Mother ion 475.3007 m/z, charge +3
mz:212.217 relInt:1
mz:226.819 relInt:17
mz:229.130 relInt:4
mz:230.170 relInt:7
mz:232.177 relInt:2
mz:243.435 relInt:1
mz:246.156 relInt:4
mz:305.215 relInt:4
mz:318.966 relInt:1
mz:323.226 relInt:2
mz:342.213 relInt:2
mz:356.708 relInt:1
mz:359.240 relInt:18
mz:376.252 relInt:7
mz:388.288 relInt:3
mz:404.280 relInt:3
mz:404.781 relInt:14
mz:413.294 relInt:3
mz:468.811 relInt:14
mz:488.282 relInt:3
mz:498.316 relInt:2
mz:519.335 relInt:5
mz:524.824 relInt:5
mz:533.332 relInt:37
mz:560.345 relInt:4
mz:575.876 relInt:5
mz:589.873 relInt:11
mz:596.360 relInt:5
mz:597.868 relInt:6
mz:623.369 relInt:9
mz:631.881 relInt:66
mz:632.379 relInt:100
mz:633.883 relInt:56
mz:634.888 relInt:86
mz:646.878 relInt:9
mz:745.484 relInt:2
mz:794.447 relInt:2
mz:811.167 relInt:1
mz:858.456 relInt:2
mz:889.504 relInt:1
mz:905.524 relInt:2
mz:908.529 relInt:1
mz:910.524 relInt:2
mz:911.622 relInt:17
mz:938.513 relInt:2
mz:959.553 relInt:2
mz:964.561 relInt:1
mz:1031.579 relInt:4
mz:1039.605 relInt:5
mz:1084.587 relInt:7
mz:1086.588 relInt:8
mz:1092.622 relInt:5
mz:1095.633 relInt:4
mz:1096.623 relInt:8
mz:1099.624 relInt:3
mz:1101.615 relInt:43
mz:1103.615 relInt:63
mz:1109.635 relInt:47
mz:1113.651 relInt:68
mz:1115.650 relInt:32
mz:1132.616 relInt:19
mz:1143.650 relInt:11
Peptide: (+304.21)-AK(+304.21)QEIAR
Probability: 90%
Other contenders: none in contention
Precursor mass error: -0.1 ppm
Bond coverage: 5 of 6
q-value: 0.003
Protein match: Uncharacterized protein (Bd2697, Q6MJS2)
Location: 221-227
Organism: Bdellovibrio bacteriovorus
Identified fragments:
mz:212.217 relInt:1 annotation:none
mz:226.819 relInt:17 annotation:none
mz:229.130 relInt:4 annotation:y2-NH3
mz:230.170 relInt:7 annotation:none
mz:232.177 relInt:2 annotation:none
mz:243.435 relInt:1 annotation:none
mz:246.156 relInt:4 annotation:y2
mz:305.215 relInt:4 annotation:whole tag
mz:318.966 relInt:1 annotation:none
mz:323.226 relInt:2 annotation:none
mz:342.213 relInt:2 annotation:y3-NH3
mz:356.708 relInt:1 annotation:none
mz:359.240 relInt:18 annotation:y3
mz:376.252 relInt:7 annotation:b1
mz:388.288 relInt:3 annotation:none
mz:404.280 relInt:3 annotation:none
mz:404.781 relInt:14 annotation:b2^2
mz:413.294 relInt:3 annotation:none
mz:468.811 relInt:14 annotation:b3^2
mz:488.282 relInt:3 annotation:y4
mz:498.316 relInt:2 annotation:none
mz:519.335 relInt:5 annotation:none
mz:524.824 relInt:5 annotation:y6^2
mz:533.332 relInt:37 annotation:b4^2
mz:560.345 relInt:4 annotation:none
mz:575.876 relInt:5 annotation:none
mz:589.873 relInt:11 annotation:b5^2
mz:596.360 relInt:5 annotation:none
mz:597.868 relInt:6 annotation:none
mz:623.369 relInt:9 annotation:none
mz:631.881 relInt:66 annotation:none
mz:632.379 relInt:100 annotation:none
mz:633.883 relInt:56 annotation:none
mz:634.888 relInt:86 annotation:none
mz:646.878 relInt:9 annotation:none
mz:745.484 relInt:2 annotation:none
mz:794.447 relInt:2 annotation:none
mz:811.167 relInt:1 annotation:none
mz:858.456 relInt:2 annotation:none
mz:889.504 relInt:1 annotation:none
mz:905.524 relInt:2 annotation:none
mz:908.529 relInt:1 annotation:none
mz:910.524 relInt:2 annotation:none
mz:911.622 relInt:17 annotation:none
mz:938.513 relInt:2 annotation:none
mz:959.553 relInt:2 annotation:none
mz:964.561 relInt:1 annotation:none
mz:1031.579 relInt:4 annotation:none
mz:1039.605 relInt:5 annotation:none
mz:1084.587 relInt:7 annotation:none
mz:1086.588 relInt:8 annotation:none
mz:1092.622 relInt:5 annotation:none
mz:1095.633 relInt:4 annotation:none
mz:1096.623 relInt:8 annotation:none
mz:1099.624 relInt:3 annotation:none
mz:1101.615 relInt:43 annotation:none
mz:1103.615 relInt:63 annotation:none
mz:1109.635 relInt:47 annotation:none
mz:1113.651 relInt:68 annotation:none
mz:1115.650 relInt:32 annotation:none
mz:1132.616 relInt:19 annotation:none
mz:1143.650 relInt:11 annotation:none

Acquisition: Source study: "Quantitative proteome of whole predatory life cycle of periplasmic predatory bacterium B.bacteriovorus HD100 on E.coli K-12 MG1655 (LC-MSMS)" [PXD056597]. The sample material stems from Bdellovibrio bacteriovorus HD100. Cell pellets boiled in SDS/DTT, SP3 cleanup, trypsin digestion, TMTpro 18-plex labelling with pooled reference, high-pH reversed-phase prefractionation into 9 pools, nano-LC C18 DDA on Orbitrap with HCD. The sample: strain: HD100 and K-12 MG1655; material: cell pellet; genotype: wild type; medium: Ca/HEPES buffer. enzyme=trypsin. The measurements were made on Orbitrap Fusion Lumos.